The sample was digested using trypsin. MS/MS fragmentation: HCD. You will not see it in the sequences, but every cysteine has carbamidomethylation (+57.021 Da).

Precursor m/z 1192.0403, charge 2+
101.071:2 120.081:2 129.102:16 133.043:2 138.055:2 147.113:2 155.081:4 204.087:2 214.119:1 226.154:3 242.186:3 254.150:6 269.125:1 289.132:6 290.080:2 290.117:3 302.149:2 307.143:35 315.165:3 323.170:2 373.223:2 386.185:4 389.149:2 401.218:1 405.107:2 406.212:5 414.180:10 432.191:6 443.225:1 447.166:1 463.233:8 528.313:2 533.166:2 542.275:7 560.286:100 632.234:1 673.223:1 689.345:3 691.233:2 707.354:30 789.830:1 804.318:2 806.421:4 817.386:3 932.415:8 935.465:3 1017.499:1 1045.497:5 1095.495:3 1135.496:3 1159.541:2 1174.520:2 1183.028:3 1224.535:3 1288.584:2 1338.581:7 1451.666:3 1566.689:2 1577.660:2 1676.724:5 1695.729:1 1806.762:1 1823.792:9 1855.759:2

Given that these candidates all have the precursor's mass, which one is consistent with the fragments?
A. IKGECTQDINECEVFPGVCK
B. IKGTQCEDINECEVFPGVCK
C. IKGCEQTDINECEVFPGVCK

B fits best. Series b and y, matched ions: 23 for A, 26 for B and 23 for C.

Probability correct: 99%
Marked peaks:
y5: 560.286
y2: 307.143
y6: 707.354
y1-H2O: 129.102
internal PGVC: 414.180
b15: 1823.792
y4: 463.233
b8: 932.415
y11: 1338.581
internal PGV: 254.150
y2-H2O: 289.132
b14: 1676.724
b9: 1045.497
y3: 406.212
y7: 806.421
internal PG: 155.081
y12: 1451.666
y9: 1095.495
b7: 817.386
b2: 242.186
y19++: 1135.496
y10: 1224.535
y2-NH3: 290.117
y8: 935.465
precursor-H2O++: 1183.028
b11: 1288.584
b5: 528.313
b10: 1159.541
y13: 1566.689
internal CED: 405.107
y1: 147.113
internal CE: 290.080
b13: 1577.660
y15: 1855.759
imm. C(cam): 133.043
imm. Q: 101.071
internal QCED: 533.166
internal CEV: 389.149
internal FPG: 302.149
imm. F: 120.081
internal VFPG: 401.218
y14: 1695.729
internal GTQC: 447.166
a9: 1017.499
b15-NH3: 1806.762